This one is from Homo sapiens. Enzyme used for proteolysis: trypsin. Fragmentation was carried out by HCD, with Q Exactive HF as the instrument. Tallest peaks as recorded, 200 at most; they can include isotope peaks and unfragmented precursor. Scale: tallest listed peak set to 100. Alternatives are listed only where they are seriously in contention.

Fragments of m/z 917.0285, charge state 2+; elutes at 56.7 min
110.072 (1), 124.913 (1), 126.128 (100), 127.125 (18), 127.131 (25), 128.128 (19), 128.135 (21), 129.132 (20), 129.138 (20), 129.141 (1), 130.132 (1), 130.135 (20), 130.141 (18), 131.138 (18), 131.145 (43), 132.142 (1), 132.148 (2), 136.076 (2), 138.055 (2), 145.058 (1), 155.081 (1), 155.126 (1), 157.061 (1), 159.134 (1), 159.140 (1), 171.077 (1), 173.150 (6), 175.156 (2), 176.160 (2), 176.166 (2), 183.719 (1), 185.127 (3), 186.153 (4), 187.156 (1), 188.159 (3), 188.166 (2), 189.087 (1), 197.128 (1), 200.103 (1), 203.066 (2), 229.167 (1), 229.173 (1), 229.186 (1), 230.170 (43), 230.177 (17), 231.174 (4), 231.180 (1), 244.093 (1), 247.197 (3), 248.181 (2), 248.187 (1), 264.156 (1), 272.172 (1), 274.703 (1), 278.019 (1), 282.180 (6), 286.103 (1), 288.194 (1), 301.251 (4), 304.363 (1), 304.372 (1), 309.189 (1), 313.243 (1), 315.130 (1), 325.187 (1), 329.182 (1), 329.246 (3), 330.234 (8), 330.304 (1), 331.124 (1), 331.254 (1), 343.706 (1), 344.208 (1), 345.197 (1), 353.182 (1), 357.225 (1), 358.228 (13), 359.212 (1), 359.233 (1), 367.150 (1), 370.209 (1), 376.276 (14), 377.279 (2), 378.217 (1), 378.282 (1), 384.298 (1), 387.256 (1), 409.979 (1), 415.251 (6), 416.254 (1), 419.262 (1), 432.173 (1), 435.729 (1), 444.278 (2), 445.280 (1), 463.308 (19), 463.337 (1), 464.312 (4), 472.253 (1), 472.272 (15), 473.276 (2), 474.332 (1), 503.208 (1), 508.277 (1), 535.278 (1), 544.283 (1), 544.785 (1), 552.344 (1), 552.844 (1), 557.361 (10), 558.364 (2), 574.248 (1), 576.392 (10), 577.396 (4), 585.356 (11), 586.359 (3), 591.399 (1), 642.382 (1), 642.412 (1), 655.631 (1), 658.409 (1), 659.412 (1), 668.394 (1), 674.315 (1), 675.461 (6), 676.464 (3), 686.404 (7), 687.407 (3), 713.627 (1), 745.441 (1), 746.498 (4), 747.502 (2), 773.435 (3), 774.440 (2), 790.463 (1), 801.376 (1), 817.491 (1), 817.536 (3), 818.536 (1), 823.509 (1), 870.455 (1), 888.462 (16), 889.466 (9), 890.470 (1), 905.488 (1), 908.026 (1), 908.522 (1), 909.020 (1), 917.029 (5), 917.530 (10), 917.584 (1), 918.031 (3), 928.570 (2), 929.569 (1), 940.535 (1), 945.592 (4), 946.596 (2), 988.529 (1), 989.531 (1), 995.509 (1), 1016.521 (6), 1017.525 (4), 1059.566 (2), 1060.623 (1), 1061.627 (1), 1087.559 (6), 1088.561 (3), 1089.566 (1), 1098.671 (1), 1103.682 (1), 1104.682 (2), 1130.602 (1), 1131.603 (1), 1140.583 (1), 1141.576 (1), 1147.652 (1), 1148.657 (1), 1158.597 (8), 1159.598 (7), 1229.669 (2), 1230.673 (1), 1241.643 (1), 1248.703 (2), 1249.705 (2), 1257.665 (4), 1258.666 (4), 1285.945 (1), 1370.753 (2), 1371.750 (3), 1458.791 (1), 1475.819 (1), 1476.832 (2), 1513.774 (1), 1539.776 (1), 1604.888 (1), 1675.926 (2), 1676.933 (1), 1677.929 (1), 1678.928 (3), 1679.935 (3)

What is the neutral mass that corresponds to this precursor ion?
Neutral mass = 2 × (m/z − 1.00728) = 1832.042 Da.

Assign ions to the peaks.
126.128 is reporter; 127.125 is reporter; 127.131 is reporter; 128.128 is reporter; 128.135 is reporter; 129.132 is reporter; 129.138 is reporter; 129.141 is reporter; 130.132 is reporter; 130.135 is reporter; 130.141 is reporter; 131.138 is reporter; 131.145 is reporter; 132.142 is reporter iso1; 132.148 is reporter iso1; 171.077 is internal TS-H2O; 189.087 is internal TS; 200.103 is internal QA; 203.066 is internal SD; 230.170 is tag ion; 231.174 is tag ion iso1; 244.093 is internal DQ; 315.130 is internal DQA; 329.182 is internal GGIT; 330.234 is a1; 331.124 is internal SDQ; 358.228 is b1; 359.233 is b1 iso1; 370.209 is internal QAAV; 376.276 is y1; 377.279 is y1 iso1; 378.282 is y1 iso2; 387.256 is a2; 415.251 is b2; 416.254 is b2 iso1; 432.173 is internal TSDQ; 444.278 is a3; 445.280 is a3 iso1; 463.308 is y2; 464.312 is y2 iso1; 472.272 is b3; 473.276 is b3 iso1; 557.361 is a4; 558.364 is a4 iso1; 576.392 is y3; 577.396 is y3 iso1; 585.356 is b4; 586.359 is b4 iso1; 658.409 is a5; 668.394 is b5-H2O; 675.461 is y4; 676.464 is y4 iso1; 686.404 is b5; 687.407 is b5 iso1; 745.441 is a6; 746.498 is y5; 747.502 is y5 iso1; 773.435 is b6; 774.440 is b6 iso1; 817.536 is y6; 818.536 is y6 iso1; 870.455 is b7-H2O; 888.462 is b7; 889.466 is b7 iso1; 890.470 is b7 iso2; 908.026 is precursor-H2O^2; 908.522 is precursor-H2O^2 iso1; 909.020 is precursor-H2O^2 iso2; 917.029 is precursor^2; 917.530 is precursor^2 iso1; 918.031 is precursor^2 iso2; 928.570 is y7-NH3; 929.569 is y7-NH3 iso1; 945.592 is y7; 946.596 is y7 iso1; 988.529 is a8; 989.531 is a8 iso1; 1016.521 is b8; 1017.525 is b8 iso1; 1059.566 is a9; 1060.623 is y8; 1061.627 is y8 iso1; 1087.559 is b9; 1088.561 is b9 iso1; 1089.566 is b9 iso2; 1130.602 is a10; 1131.603 is a10 iso1; 1140.583 is b10-H2O; 1141.576 is b10-NH3; 1147.652 is y9; 1148.657 is y9 iso1; 1158.597 is b10; 1159.598 is b10 iso1; 1229.669 is a11; 1230.673 is a11 iso1; 1248.703 is y10; 1249.705 is y10 iso1; 1257.665 is b11; 1258.666 is b11 iso1; 1370.753 is b12; 1371.750 is b12 iso1; 1458.791 is y13-NH3; 1475.819 is y13

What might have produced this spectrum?
[+229.1629]-QGGITSDQAAVISK[+229.1629], secure

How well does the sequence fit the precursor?
With a calculated m/z of 917.0277, the error comes to +0.8 ppm.

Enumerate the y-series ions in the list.
y1, y2, y3, y4, y5, y6, y7, y8, y9, y10 and y13.

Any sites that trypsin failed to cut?
It has none.